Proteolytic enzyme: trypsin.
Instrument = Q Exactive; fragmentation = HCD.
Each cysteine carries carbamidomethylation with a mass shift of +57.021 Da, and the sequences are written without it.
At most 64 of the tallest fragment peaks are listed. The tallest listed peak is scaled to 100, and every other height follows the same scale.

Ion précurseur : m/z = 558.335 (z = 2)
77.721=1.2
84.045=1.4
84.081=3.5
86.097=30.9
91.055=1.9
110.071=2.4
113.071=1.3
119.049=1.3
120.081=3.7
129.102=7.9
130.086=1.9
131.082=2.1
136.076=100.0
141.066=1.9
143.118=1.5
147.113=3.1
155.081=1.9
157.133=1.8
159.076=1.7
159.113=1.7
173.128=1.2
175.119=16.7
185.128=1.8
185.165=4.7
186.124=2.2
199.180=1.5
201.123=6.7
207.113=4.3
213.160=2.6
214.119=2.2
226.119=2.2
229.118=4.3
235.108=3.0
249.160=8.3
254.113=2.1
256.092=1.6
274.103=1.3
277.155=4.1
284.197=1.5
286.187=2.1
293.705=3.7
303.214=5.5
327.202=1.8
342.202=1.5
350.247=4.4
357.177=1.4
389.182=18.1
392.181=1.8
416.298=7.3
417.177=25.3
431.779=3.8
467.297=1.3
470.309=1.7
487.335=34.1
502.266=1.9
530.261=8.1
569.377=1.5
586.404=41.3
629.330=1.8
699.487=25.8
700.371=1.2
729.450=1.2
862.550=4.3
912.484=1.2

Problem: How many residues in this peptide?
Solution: Length: 10 residues.

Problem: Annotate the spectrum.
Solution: {"y1 +R": 175.12, "y2 +K": 303.21, "y3 +I": 416.30, "y4 +A": 487.34, "y5 +V": 586.40, "y5++": 293.71, "y6 +L": 699.49, "y6++": 350.25, "y7 +Y": 862.55, "y7++": 431.78, "y8++ +A": 467.30, "b3 +[-17.0265]-QAA": 254.11, "b4 +Y": 417.18, "b5 +L": 530.26, "b6 +V": 629.33, "b7 +A": 700.37, "y2-NH3": 286.19, "y4-NH3": 470.31, "y5-NH3": 569.38, "a1": 84.05, "a2": 155.08, "a3": 226.12, "a4": 389.18, "a5": 502.27, "internal-AI-CO": 157.13, "internal-AI": 185.13, "internal-LV-CO": 185.17, "internal-AY-CO": 207.11, "internal-LV": 213.16, "internal-AY": 235.11, "internal-YL-CO": 249.16, "internal-YL": 277.16, "internal-LVA": 284.20, "K-NH3 immonium": 84.08, "L/I immonium": 86.10, "Y immonium": 136.08}

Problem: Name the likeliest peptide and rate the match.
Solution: [-17.0265]-QAAYLVAIKR, probability 0.99